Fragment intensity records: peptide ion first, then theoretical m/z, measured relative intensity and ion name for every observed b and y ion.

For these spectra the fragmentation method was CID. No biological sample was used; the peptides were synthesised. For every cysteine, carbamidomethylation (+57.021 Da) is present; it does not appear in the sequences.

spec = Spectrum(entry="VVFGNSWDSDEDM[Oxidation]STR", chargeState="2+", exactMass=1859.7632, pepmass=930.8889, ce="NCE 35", mz=[363.20, 403.23, 510.23, 517.28, 604.31, 625.26, 672.75, 729.78, 754.30, 758.29, 790.39, 831.82, 869.33, 881.35, 905.42, 956.36, 992.45, 1071.39, 1107.47, 1236.52, 1257.47, 1344.50, 1351.54, 1458.54, 1498.58, 1515.57, 1662.63, 1686.66], I=[4, 1, 5, 3, 5, 8, 1, 31, 10, 7, 3, 100, 10, 6, 12, 27, 1, 36, 4, 4, 25, 18, 4, 5, 5, 11, 5, 2], label=["y(3)", "b(4)", "y(4)", "b(5)", "b(6)", "y(5)", "y(11)++", "y(12)++", "y(6)", "y(13)++", "b(7)", "y(14)++", "y(7)", "y(15)++", "b(8)", "y(8)", "b(9)", "y(9)", "b(10)", "b(11)", "y(10)", "y(11)", "b(12)", "y(12)", "b(13)", "y(13)", "y(14)", "b(15)"])

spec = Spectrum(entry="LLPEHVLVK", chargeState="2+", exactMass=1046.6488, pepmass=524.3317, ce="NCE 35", mz=[227.18, 411.25, 467.79, 595.39, 724.44, 821.49, 901.55], I=[8, 100, 4, 3, 1, 38, 1], label=["b(2)", "y(7)++", "y(8)++", "y(5)", "y(6)", "y(7)", "b(8)"])

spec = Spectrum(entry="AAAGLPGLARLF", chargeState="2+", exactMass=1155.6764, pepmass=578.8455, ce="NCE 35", mz=[271.14, 279.17, 384.22, 387.24, 435.27, 439.76, 443.78, 481.28, 496.31, 506.31, 507.81, 538.30, 543.33, 651.38, 676.41, 722.42, 773.47, 878.52, 886.55, 943.57, 991.60], I=[3, 3, 34, 5, 3, 10, 1, 4, 23, 6, 5, 2, 2, 4, 2, 3, 100, 5, 1, 2, 3], label=["b(4)", "y(2)", "b(5)", "y(7)++", "y(3)", "b(10)++", "y(8)++", "b(6)", "b(11)++", "y(4)", "y(10)++", "b(7)", "y(11)++", "b(8)", "y(6)", "b(9)", "y(7)", "b(10)", "y(8)", "y(9)", "b(11)"])

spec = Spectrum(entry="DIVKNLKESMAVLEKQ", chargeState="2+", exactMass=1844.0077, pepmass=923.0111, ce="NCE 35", mz=[275.17, 328.19, 404.21, 456.28, 517.30, 517.76, 570.32, 579.81, 581.81, 615.33, 616.37, 638.35, 664.87, 683.41, 687.40, 695.37, 721.41, 759.42, 785.93, 808.96, 811.50, 818.44, 849.98, 865.50, 905.48, 940.55, 1027.58, 1034.52, 1158.62, 1162.61, 1229.66, 1275.70, 1328.72, 1389.74, 1441.81, 1517.84, 1570.85, 1698.95], I=[5, 4, 7, 3, 18, 4, 8, 2, 2, 3, 9, 2, 5, 16, 10, 6, 6, 20, 16, 22, 11, 9, 100, 41, 48, 9, 8, 20, 11, 24, 19, 13, 53, 23, 31, 5, 26, 2], label=["y(2)", "b(3)", "y(3)", "b(4)", "y(4)", "y(9)++", "b(5)", "b(10)++", "y(10)++", "b(11)++", "y(5)", "y(11)++", "b(12)++", "b(6)", "y(6)", "y(12)++", "b(13)++", "y(13)++", "b(14)++", "y(14)++", "b(7)", "y(7)", "b(15)++", "y(15)++", "y(8)", "b(8)", "b(9)", "y(9)", "b(10)", "y(10)", "b(11)", "y(11)", "b(12)", "y(12)", "b(13)", "y(13)", "b(14)", "b(15)"])

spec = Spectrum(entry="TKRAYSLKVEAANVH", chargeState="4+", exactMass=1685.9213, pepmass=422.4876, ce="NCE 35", mz=[129.42, 156.08, 220.62, 229.15, 230.15, 255.15, 256.13, 310.68, 327.52, 349.88, 354.20, 356.53, 369.19, 370.19, 386.25, 392.90, 416.58, 434.24, 440.23, 457.29, 474.78, 478.27, 486.60, 490.78, 511.26, 524.32, 529.30, 534.30, 588.84, 615.83, 620.35, 624.36, 640.30, 651.35, 659.88, 707.38, 716.90, 739.37, 820.47], I=[7, 35, 2, 6, 1, 6, 2, 9, 1, 16, 5, 4, 12, 11, 2, 20, 4, 7, 23, 3, 20, 9, 48, 6, 50, 16, 37, 14, 6, 6, 4, 4, 13, 5, 14, 6, 100, 5, 9], label=["b(3)+++", "y(1)", "y(4)++", "b(4)++", "b(2)", "y(2)", "y(5)++", "b(5)++", "y(9)+++", "b(9)+++", "b(6)++", "y(10)+++", "y(3)", "y(7)++", "b(3)", "b(10)+++", "b(11)+++", "y(8)++", "y(4)", "b(4)", "b(8)++", "b(13)+++", "y(13)+++", "y(9)++", "y(5)", "b(9)++", "y(14)+++", "y(10)++", "b(10)++", "y(11)++", "b(5)", "b(11)++", "y(6)", "y(12)++", "b(12)++", "b(6)", "b(13)++", "y(7)", "b(7)"])

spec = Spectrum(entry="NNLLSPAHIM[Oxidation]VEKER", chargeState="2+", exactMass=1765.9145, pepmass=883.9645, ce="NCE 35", mz=[304.16, 342.18, 432.26, 455.26, 480.77, 529.28, 542.29, 561.30, 564.80, 613.32, 639.35, 656.84, 660.37, 710.38, 713.38, 732.39, 769.92, 807.40, 826.94, 847.44, 920.49, 960.53, 1057.55, 1107.56, 1128.58, 1206.63, 1225.64, 1312.67, 1335.67, 1425.75, 1463.77, 1592.81], I=[3, 40, 14, 12, 4, 6, 10, 12, 4, 29, 6, 28, 13, 4, 19, 1, 19, 21, 6, 22, 18, 21, 18, 5, 4, 6, 100, 69, 14, 21, 3, 5], label=["y(2)", "b(3)", "y(3)", "b(4)", "b(9)++", "y(8)++", "b(5)", "y(4)", "y(9)++", "y(10)++", "b(6)", "y(11)++", "y(5)", "b(7)", "y(12)++", "b(13)++", "y(13)++", "y(6)", "y(14)++", "b(8)", "y(7)", "b(9)", "y(8)", "b(10)", "y(9)", "b(11)", "y(10)", "y(11)", "b(12)", "y(12)", "b(13)", "b(14)"])

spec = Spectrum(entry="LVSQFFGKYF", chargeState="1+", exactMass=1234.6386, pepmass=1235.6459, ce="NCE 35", mz=[457.24, 514.27, 575.32, 661.33, 722.39, 779.41, 808.40, 907.50, 936.46, 1023.49, 1070.57, 1122.56], I=[2, 5, 6, 8, 8, 6, 5, 25, 2, 16, 100, 3], label=["y(3)", "y(4)", "b(5)", "y(5)", "b(6)", "b(7)", "y(6)", "b(8)", "y(7)", "y(8)", "b(9)", "y(9)"])

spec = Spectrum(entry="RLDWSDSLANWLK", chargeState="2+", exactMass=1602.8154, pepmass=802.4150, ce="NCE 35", mz=[260.20, 270.19, 385.22, 387.18, 430.70, 446.28, 473.75, 487.24, 517.27, 522.76, 560.32, 571.30, 579.78, 631.36, 658.33, 667.82, 672.82, 724.36, 729.36, 744.44, 773.36, 831.47, 860.39, 946.50, 973.47, 1033.53, 1044.51, 1158.55, 1219.61, 1334.64, 1344.63, 1447.72, 1457.72], I=[9, 5, 51, 1, 1, 12, 1, 2, 3, 8, 15, 12, 3, 13, 10, 4, 48, 3, 5, 4, 100, 67, 12, 5, 26, 6, 43, 89, 64, 4, 42, 3, 36], label=["y(2)", "b(2)", "b(3)", "b(6)++", "b(7)++", "y(3)", "y(8)++", "b(8)++", "y(9)++", "b(9)++", "y(4)", "b(4)", "b(10)++", "y(5)", "b(5)", "y(11)++", "b(11)++", "y(12)++", "b(12)++", "y(6)", "b(6)", "y(7)", "b(7)", "y(8)", "b(8)", "y(9)", "b(9)", "b(10)", "y(10)", "y(11)", "b(11)", "y(12)", "b(12)"])

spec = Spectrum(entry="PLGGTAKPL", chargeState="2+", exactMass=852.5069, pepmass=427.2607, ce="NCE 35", mz=[211.14, 229.15, 268.17, 313.19, 325.19, 357.25, 361.71, 378.73, 497.27, 529.33, 586.36, 625.37, 643.38, 756.46], I=[29, 47, 5, 1, 3, 2, 8, 2, 6, 4, 6, 36, 100, 13], label=["b(2)", "y(2)", "b(3)", "b(7)++", "b(4)", "y(3)", "b(8)++", "y(8)++", "b(6)", "y(5)", "y(6)", "b(7)", "y(7)", "y(8)"])